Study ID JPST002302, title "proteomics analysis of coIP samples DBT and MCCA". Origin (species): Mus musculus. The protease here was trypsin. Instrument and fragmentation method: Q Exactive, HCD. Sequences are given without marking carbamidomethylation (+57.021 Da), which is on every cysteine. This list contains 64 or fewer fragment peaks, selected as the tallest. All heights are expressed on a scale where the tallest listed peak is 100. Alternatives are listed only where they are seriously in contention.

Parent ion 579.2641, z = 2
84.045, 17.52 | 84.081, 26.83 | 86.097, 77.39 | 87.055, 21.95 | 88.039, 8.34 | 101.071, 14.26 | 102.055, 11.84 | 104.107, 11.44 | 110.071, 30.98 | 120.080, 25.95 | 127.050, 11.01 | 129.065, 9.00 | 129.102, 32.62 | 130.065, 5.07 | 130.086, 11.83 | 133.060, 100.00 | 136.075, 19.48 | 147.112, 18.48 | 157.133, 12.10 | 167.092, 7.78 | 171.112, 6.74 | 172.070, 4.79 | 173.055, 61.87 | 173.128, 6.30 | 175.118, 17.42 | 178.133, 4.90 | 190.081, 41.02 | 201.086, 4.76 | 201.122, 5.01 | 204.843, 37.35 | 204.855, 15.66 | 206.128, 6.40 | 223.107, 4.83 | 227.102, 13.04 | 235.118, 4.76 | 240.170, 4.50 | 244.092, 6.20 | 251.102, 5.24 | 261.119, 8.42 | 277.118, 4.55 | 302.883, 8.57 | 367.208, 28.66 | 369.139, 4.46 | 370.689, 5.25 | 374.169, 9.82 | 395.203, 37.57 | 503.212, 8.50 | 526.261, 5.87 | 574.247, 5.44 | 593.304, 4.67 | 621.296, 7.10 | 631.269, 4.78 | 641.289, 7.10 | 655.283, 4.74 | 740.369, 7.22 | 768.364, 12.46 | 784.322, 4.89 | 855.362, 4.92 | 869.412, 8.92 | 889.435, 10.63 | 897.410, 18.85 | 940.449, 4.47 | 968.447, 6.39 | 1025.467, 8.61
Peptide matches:
#1 LSGHPEFEAGN, 0.99
Molecular formula: C50H72N14O18; Precursor mass error: -1.1 ppm; Share of listed intensity explained: 66%; Bonds covered: 7 of 10; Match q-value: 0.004; Protein match: Methylcrotonoyl-CoA carboxylase subunit alpha, mitochondrial (Mccc1, Q99MR8); Species: Mus musculus; Neutral mass: 1156.514 Da; Order not shown by the fragments: L1-S2, G3-H4, P5-E6
Peak annotations: 84.05 (immonium E-H2O); 86.10 (immonium L/I); 87.06 (immonium N); 101.07 (internal AG-CO); 102.06 (immonium E); 110.07 (immonium H); 120.08 (immonium F); 129.07 (internal AG); 133.06 (y1); 172.07 (y2-H2O); 173.06 (y2-NH3); 173.13 (a2); 190.08 (y2); 201.09 (internal EA); 201.12 (b2); 227.10 (internal PE); 235.12 (internal HP); 244.09 (y3-NH3); 261.12 (y3); 277.12 (internal EF); 367.21 (a4); 374.17 (internal PEF); 395.20 (b4); 503.21 (internal PEFE); 574.25 (internal PEFEA); 593.30 (a6); 621.30 (b6); 631.27 (internal PEFEAG); 740.37 (a7); 768.36 (b7); 869.41 (a8); 897.41 (b8); 940.45 (a9); 968.45 (b9); 1025.47 (b10)